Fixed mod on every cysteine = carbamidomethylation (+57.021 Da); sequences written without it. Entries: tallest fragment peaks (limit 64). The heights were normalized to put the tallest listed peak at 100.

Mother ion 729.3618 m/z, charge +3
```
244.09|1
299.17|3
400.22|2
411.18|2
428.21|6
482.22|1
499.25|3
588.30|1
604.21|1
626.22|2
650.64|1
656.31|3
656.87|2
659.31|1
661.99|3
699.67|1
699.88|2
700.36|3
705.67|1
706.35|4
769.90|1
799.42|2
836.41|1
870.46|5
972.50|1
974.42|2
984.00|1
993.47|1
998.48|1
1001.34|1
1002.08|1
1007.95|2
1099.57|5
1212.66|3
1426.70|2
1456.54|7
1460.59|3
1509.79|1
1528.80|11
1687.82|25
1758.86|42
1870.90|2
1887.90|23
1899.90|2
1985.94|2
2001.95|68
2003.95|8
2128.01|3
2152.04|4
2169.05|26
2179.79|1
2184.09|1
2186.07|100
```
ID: ALNEACESVIQTACK[+86.0368]HIR
Est. probability: 85%
Modifications: hydroxyisobutyrylation on K15
Formula: C90H152N28O31S2
Error: +0.7 ppm
Share of listed intensity explained: 74%
Backbone bonds with an ion: 9 of 17
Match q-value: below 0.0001
Protein's organism: Mus musculus
Observed mass: 2185.064 Da
Residues whose order the peaks leave open: A1-L2, C6-E7, S8-V9, Q11-T12, C14-R18
Fragment ions: 244.09 internal-NE, 299.17 b3, 400.22 y5^2, 411.18 b4-NH3, 428.21 b4, 482.22 b5-NH3, 499.25 b5, 699.88 y11^2, 799.42 y5, 870.46 y6, 974.42 b9, 1099.57 y8, 1212.66 y9, 1509.79 y12-H2O, 1687.82 y13, 1758.86 y14, 1887.90 y15, 2001.95 y16, 2186.07 p

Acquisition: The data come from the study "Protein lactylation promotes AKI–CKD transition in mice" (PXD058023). The sample was obtained from Mus musculus. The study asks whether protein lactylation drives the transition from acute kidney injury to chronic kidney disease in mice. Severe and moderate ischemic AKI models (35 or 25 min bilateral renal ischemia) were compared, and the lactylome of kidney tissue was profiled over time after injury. Experimental condition: material: kidney. Peptides were generated by digestion with trypsin. The instrument was timsTOF Pro. These are deconvoluted peaks, so an ion of higher charge, the precursor included, can appear at its 1+ m/z.